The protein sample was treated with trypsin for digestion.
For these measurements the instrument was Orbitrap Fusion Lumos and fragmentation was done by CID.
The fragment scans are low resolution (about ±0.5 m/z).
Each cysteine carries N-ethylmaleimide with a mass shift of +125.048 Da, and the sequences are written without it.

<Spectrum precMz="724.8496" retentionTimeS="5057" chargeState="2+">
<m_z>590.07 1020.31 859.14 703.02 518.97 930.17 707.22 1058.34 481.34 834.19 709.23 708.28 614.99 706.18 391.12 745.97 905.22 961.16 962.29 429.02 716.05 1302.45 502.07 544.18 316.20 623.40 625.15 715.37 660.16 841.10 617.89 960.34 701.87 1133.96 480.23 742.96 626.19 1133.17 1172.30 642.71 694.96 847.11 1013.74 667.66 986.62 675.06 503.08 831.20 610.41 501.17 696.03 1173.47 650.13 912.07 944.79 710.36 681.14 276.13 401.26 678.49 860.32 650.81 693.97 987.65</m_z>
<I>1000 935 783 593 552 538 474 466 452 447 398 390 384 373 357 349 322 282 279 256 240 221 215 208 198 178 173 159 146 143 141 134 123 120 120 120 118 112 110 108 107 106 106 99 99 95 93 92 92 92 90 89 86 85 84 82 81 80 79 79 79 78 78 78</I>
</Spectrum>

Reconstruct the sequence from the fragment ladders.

A precursor at m/z 724.8496 with charge 2+ means a neutral mass of 1447.685 Da.

y ladder as read from the C-terminus, with water plus a proton (19.018) as the base:
y2 276.13: +257.11 = a gap that may be A + W, or E + K/Q, or R + T (this step gives no order)
y3 391.12: +114.99 = D
y4 518.97: +127.85 = K/Q
y5 590.07: +71.10 = A
y6 703.02: +112.95 = L/I
y7 834.19: +131.17 = M
y8 905.22: +71.03 = A
y9 1020.31: +115.09 = D
y10 1133.17: +112.86 = L/I
The gap from the last y ion to the whole peptide (MH+) is 315.52, which corresponds to a gap that may be C(+125.05) + S, or E + W (this step gives no order)

b ions: N-terminus first, starting mass one proton (1.007):
b(n) 429.02: +428.01 = residues not identified by this step
b(n) 544.18: +115.16 = D
b(n) 614.99: +70.81 = A
b(n) 745.97: +130.98 = M
b(n) 859.14: +113.17 = L/I
b(n) 930.17: +71.03 = A
b(n) 1058.34: +128.17 = K/Q
b(n) 1302.45: +244.11 = a gap that may be D + E, or F + P, or L/I + M, or M(+15.99) + P (this step gives no order)
Subtract the last b ion from the whole peptide (MH+, less water): 128.23 = K/Q

Across the two ladders, b 1302.45 to the complement of y 276.13: 128.88 = E

What the steps support is <315.52>LDAMLA(K/Q)DE(K/Q); they leave the rest open. Each L may be isoleucine.

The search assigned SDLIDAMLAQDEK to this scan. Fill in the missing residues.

315.52 Da is SDL, whose residues add up to 315.143.
The whole peptide comes to 1447.686 Da, against 1447.685 measured.

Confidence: confident, 99%
What each peak is:
m/z 276.13: y2
m/z 391.12: y3
m/z 518.97: y4
m/z 590.07: y5
m/z 703.02: y6
m/z 834.19: y7
m/z 905.22: y8
m/z 1020.31: y9
m/z 1133.17: y10
m/z 681.14: y12 2+
m/z 429.02: b4
m/z 544.18: b5
m/z 614.99: b6
m/z 745.97: b7
m/z 859.14: b8
m/z 930.17: b9
m/z 1058.34: b10
m/z 1302.45: b12
m/z 841.10: b8-H2O
m/z 401.26: a4
m/z 860.32: b8 13C